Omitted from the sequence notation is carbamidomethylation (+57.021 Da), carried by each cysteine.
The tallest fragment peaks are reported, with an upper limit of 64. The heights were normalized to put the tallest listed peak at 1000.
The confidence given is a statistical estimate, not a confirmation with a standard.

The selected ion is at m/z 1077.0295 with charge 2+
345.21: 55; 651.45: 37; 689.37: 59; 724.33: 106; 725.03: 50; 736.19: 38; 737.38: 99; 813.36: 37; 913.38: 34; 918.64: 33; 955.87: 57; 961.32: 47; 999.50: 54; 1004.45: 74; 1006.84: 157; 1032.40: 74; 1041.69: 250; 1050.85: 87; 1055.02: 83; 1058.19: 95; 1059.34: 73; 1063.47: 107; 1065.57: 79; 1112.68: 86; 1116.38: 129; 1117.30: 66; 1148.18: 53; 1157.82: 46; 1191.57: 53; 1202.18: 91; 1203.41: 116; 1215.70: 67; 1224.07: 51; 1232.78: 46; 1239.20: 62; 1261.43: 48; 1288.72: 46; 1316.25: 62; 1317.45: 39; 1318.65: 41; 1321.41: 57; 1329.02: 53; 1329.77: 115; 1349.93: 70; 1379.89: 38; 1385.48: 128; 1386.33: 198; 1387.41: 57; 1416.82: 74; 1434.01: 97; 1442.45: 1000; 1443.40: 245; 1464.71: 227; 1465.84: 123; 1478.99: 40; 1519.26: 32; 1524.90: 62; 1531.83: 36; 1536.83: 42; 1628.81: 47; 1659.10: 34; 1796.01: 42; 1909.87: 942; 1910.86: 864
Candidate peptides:
1) [Gln->pyro-Glu]-QVSARPDVVEVWDATSADPK | 90%
PTMs: cyclisation to pyroglutamate on the N-terminus
Monoisotopic mass: 2152.0437 Da
Precursor error: +0.4 ppm
Backbone bonds with an ion: 6 of 19
Order not fixed by the main ion series: Q1-R5, V8-W12, A14-D18, P19-K20
Assignments: {"y7+": 689.37, "b7+": 737.38, "b9-NH3+": 918.64, "b12+": 1349.93, "y13+": 1416.82, "b13+": 1464.71, "b13+ 13C": 1465.84, "y14+": 1531.83, "y15+": 1628.81, "b18+": 1909.87, "b18+ 13C": 1910.86}

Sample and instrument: Source species: Arabidopsis thaliana. Proteolysis: trypsin. Mass spectrometer: LTQ Orbitrap Velos. Expect fragment mass errors of up to 0.5 m/z.